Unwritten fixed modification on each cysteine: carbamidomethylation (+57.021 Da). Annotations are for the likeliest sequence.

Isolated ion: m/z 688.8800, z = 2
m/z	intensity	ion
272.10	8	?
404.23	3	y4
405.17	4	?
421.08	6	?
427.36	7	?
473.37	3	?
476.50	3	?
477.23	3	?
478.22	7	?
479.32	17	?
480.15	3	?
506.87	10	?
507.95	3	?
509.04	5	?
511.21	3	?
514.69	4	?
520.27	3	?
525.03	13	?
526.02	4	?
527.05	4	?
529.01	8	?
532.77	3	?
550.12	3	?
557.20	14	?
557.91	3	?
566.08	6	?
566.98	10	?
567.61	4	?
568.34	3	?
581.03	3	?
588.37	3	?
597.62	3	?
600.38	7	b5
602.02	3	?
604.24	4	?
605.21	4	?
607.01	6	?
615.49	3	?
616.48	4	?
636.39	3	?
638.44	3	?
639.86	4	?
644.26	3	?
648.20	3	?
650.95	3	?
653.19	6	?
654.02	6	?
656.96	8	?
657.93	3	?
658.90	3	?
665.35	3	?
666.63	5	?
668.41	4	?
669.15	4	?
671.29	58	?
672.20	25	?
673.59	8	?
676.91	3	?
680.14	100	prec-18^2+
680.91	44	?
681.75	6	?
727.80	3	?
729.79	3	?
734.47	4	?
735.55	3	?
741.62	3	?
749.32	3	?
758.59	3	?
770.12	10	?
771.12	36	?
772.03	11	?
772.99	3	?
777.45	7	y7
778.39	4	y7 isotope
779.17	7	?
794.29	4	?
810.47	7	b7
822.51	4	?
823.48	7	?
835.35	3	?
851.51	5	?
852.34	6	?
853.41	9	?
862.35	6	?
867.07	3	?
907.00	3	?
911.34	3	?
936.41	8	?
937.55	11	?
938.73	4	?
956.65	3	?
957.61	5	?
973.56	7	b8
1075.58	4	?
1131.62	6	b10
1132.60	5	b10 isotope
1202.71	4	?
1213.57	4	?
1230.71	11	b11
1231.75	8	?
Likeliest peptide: QSVREPLYTGVK
ID confidence: almost certain, 99%
Mods: none
Theoretical neutral mass: 1375.7460 Da
Precursor mass error: -0.4 ppm
Explained intensity: 21%
Protein: ATP synthase subunit alpha (atpA, Q96550)
Protein positions: 203-214
Species: Chlamydomonas reinhardtii
Neutral mass: 1375.745 Da

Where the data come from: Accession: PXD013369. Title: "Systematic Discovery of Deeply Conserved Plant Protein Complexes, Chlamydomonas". The sample was obtained from Chlamydomonas reinhardtii. Protease used: trypsin. Fragment tolerance: 0.5 m/z.